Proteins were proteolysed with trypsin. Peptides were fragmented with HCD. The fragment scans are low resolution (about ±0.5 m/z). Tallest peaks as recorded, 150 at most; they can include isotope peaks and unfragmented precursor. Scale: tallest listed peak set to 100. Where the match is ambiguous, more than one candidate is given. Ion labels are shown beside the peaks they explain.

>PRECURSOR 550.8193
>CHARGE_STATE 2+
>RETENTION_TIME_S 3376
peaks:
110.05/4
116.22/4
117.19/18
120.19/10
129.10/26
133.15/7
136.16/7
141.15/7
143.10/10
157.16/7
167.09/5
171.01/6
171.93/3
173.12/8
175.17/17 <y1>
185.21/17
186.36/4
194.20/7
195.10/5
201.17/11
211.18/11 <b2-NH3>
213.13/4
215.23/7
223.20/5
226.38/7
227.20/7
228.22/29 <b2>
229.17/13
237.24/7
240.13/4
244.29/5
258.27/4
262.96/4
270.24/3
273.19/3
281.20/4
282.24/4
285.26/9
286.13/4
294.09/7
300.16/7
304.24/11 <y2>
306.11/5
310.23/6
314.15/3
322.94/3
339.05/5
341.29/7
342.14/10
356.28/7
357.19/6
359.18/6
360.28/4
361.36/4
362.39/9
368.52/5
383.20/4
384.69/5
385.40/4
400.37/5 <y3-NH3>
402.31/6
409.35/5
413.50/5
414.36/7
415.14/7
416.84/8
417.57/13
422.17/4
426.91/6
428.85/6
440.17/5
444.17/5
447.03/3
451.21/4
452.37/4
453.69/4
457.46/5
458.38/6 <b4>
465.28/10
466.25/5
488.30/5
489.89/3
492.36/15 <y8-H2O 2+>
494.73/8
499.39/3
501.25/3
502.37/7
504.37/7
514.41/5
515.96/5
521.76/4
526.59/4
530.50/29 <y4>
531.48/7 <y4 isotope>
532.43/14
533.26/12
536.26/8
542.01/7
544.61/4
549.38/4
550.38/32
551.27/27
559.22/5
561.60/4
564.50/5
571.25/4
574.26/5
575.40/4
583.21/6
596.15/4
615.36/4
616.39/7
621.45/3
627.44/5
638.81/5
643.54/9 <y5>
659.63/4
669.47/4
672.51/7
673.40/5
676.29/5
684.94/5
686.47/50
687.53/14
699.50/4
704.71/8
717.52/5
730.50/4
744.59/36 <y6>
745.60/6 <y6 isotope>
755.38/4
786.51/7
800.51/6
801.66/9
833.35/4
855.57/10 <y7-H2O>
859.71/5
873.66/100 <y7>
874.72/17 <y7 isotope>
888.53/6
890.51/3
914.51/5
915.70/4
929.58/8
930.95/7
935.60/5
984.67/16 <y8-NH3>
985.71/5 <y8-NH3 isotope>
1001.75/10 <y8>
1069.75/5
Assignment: VQETILLER, probability 99%
Chemical formula: C48H85N13O16; Precursor error: +0.3 ppm; Intensity explained: 28%; Bonds covered: 7 of 8; Stretches of unproven order: none